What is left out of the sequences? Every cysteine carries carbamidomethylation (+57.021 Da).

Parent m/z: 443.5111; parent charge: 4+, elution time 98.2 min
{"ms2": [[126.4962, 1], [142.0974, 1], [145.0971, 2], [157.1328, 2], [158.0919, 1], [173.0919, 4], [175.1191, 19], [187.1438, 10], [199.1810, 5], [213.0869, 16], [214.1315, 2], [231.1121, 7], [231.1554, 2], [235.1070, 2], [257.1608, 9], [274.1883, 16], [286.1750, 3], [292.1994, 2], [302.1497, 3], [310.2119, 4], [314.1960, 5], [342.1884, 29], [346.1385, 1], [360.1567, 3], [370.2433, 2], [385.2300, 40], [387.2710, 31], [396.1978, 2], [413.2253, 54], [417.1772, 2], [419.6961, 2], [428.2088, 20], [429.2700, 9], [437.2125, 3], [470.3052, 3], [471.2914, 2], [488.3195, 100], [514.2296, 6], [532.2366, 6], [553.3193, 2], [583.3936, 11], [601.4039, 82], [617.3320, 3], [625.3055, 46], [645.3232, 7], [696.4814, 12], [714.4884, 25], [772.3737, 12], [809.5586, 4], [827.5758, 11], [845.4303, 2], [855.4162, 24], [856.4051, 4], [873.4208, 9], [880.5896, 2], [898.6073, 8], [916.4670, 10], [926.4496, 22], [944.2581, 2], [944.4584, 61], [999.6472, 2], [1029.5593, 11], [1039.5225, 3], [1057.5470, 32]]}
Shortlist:
- RGQAPDFTALILTLVR 0.99
Calculated mass: 1770.0152 Da
Error: +0.1 ppm
Neutral mass: 1770.015 Da
Residues whose order the peaks leave open: R1-G2, P5-D6
Peak identities: 175.1191: y1 | 274.1883: y2 | 387.2710: y3 | 488.3195: y4 | 601.4039: y5 | 714.4884: y6 | 827.5758: y7 | 898.6073: y8 | 999.6472: y9 | 214.1315: b2 | 342.1884: b3 | 413.2253: b4 | 625.3055: b6 | 772.3737: b7 | 873.4208: b8 | 437.2125: b8(2+) | 944.4584: b9 | 1057.5470: b10 | 158.0919: y1-NH3 | 257.1608: y2-NH3 | 370.2433: y3-NH3 | 470.3052: y4-H2O | 471.2914: y4-NH3 | 583.3936: y5-H2O | 292.1994: y5-H2O(2+) | 696.4814: y6-H2O | 809.5586: y7-H2O | 880.5896: y8-H2O | 396.1978: b4-NH3 | 855.4162: b8-H2O | 428.2088: b8-H2O(2+) | 926.4496: b9-H2O | 1039.5225: b10-H2O | 314.1960: a3 | 385.2300: a4 | 845.4303: a8 | 916.4670: a9 | 145.0971: int. TA-CO | 173.0919: int. TA | 213.0869: int. PD | 286.1750: int. TAL | 360.1567: int. PDF | 532.2366: int. PDFTA | 645.3232: int. PDFTAL

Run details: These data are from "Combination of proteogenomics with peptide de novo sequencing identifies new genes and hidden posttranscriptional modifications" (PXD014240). Derived from Sordaria macrospora. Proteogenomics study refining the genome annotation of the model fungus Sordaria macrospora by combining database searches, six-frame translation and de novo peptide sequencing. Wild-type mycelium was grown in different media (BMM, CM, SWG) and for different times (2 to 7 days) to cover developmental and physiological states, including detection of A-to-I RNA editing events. Protease: trypsin.